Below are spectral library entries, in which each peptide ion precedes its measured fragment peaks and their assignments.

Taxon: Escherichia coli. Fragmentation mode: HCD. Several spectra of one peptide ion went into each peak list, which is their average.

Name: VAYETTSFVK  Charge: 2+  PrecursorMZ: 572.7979
101.071,"80"
102.055,"105" "E immonium"
110.071,"124"
112.087,"44"
115.087,"39"
120.081,"190" "F immonium"
127.087,"92"
129.066,"54"
129.102,"372" "y1-H2O"
130.086,"163" "y1-NH3"
136.076,"999" "Y immonium"
141.066,"43"
141.102,"130"
143.118,"510" "a2"
147.113,"354" "y1"
155.082,"135"
157.097,"26"
157.134,"59"
158.092,"92"
159.077,"68"
169.097,"109"
169.134,"247"
171.113,"537" "b2"
173.129,"41"
175.119,"699"
183.113,"29"
183.149,"102"
185.092,"145"
185.129,"28"
186.088,"72"
186.124,"111"
187.145,"140"
195.077,"79"
197.128,"184"
199.180,"68"
201.124,"218"
207.113,"130"
213.086,"164"
214.155,"77"
215.139,"102"
246.181,"108" "y2"
265.119,"173" "internal YE-CO"
272.125,"38"
293.113,"147" "internal YE"
393.250,"99" "y3"
401.169,"43"
480.280,"92" "y4"
581.330,"38" "y5"
682.378,"232" "y6"
711.294,"33"
811.417,"172" "y7"
840.486,"54"
931.490,"156"
974.487,"162" "y8"
1045.518,"99" "y9"
Conf.: 0.99

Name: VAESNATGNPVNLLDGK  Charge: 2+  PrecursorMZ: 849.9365
129.102,"145" "y1-H2O"
143.118,"215" "a2"
171.113,"475" "b2"
199.144,"100"
201.124,"91"
202.082,"82"
204.134,"257" "y2"
213.160,"83"
219.080,"110"
229.118,"229"
230.115,"115" "internal ATG"
244.129,"92"
245.077,"215"
263.088,"214"
270.181,"256"
276.102,"596"
300.154,"134" "b3"
302.154,"92"
314.171,"111"
319.161,"302" "y3"
339.202,"123"
341.182,"185"
350.171,"195"
357.157,"135"
357.214,"97"
361.190,"497"
362.156,"96"
362.200,"193"
369.249,"144"
371.175,"455"
375.170,"348"
387.188,"114" "b4"
389.185,"992"
412.254,"128"
425.223,"117"
432.243,"214" "y4"
442.244,"102"
443.232,"246"
460.260,"422"
470.243,"653"
488.253,"999"
542.300,"126"
545.327,"145" "y5"
559.326,"117"
569.311,"218"
572.264,"107" "b6"
587.322,"221"
599.282,"90"
617.298,"110"
652.366,"90" "internal PVNLLD"
659.372,"295" "y6"
720.293,"125"
806.444,"189"
821.340,"141"
831.400,"96"
832.417,"141"
855.494,"712" "y8"
932.206,"171"
969.531,"116" "y9"
1026.561,"483" "y10"
1127.606,"514" "y11"
1198.642,"228" "y12"
1312.687,"134" "y13"
1399.718,"100" "y14"
Conf.: 0.99

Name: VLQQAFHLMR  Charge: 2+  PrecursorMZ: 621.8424
101.071,"520" "Q immonium"
102.055,"110"
110.072,"264" "H immonium"
117.102,"267"
120.081,"162" "F immonium"
129.102,"371"
130.086,"157"
136.076,"236"
143.118,"146"
147.113,"311"
157.133,"540"
175.119,"381" "y1"
181.109,"113"
185.128,"369"
185.165,"689" "a2"
187.144,"999"
192.077,"140"
209.103,"415"
211.107,"185"
213.159,"255" "b2"
215.139,"315"
218.150,"102"
228.134,"289"
242.150,"231"
257.124,"122"
275.171,"199"
288.202,"112"
306.158,"163" "y2"
313.223,"108" "a3"
341.219,"188" "b3"
375.229,"112"
390.197,"104"
419.242,"185" "y3"
474.298,"137"
491.245,"102"
498.247,"134"
506.760,"361"
507.256,"570" "y8-NH3 2+"
515.766,"109" "y8 2+"
556.302,"311" "y4"
563.795,"200" "y9-NH3 2+"
565.263,"104"
572.306,"150" "y9 2+"
573.300,"110"
587.388,"156"
703.371,"400" "y5"
731.392,"300"
759.436,"232"
761.404,"140"
774.407,"599" "y6"
802.431,"270"
825.412,"414"
827.397,"135"
830.474,"272"
885.441,"110" "y7-NH3"
901.512,"155"
902.468,"735" "y7"
931.472,"206"
1013.500,"200" "y8-NH3"
1016.536,"925"
1030.524,"588" "y8"
1033.553,"164"
1034.560,"213"
1060.515,"213"
Conf.: 0.99

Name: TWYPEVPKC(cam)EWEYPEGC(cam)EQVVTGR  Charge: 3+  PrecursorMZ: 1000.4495
120.082,"61"
129.066,"172"
129.103,"196"
130.066,"130"
132.081,"118"
136.076,"505" "Y immonium"
138.056,"67"
147.114,"94"
159.092,"219" "W immonium"
175.120,"219" "y1"
187.087,"167"
199.109,"133" "internal PE-CO"
201.124,"78" "internal VT"
226.157,"126" "internal PK"
227.103,"324" "internal PE"
232.142,"134" "y2"
260.140,"621" "a2"
288.134,"999" "b2"
300.157,"57"
302.686,"180"
333.187,"170" "y3"
334.142,"59"
337.226,"87"
345.215,"111"
365.222,"124"
432.257,"218" "y4"
451.200,"97" "b3"
459.129,"63"
461.246,"56"
489.244,"56" "internal YPEV"
531.331,"69" "y5"
544.316,"95"
594.327,"229"
616.291,"281" "y11 2+"
659.385,"93" "y6"
671.327,"74"
697.829,"51" "y12 2+"
701.312,"56" "internal PKC(cam)EW"
741.394,"83"
744.417,"61"
772.409,"135"
788.430,"71" "y7"
830.345,"176" "internal PKC(cam)EWE"
840.394,"62"
936.456,"105"
957.587,"140"
972.519,"56"
983.547,"106"
984.488,"111" "b8-NH3"
994.431,"128" "prec-H2O 3+"
1005.486,"309" "y9"
1112.505,"68" "y18 2+"
1113.532,"95"
1134.533,"69" "y10"
1135.532,"89" "y10 isotope"
1160.602,"62"
1216.661,"51"
1217.158,"90"
1231.572,"697" "y11"
1252.180,"72"
1275.582,"73"
1276.103,"92"
1288.599,"74"
1394.646,"132" "y12"
Conf.: 0.99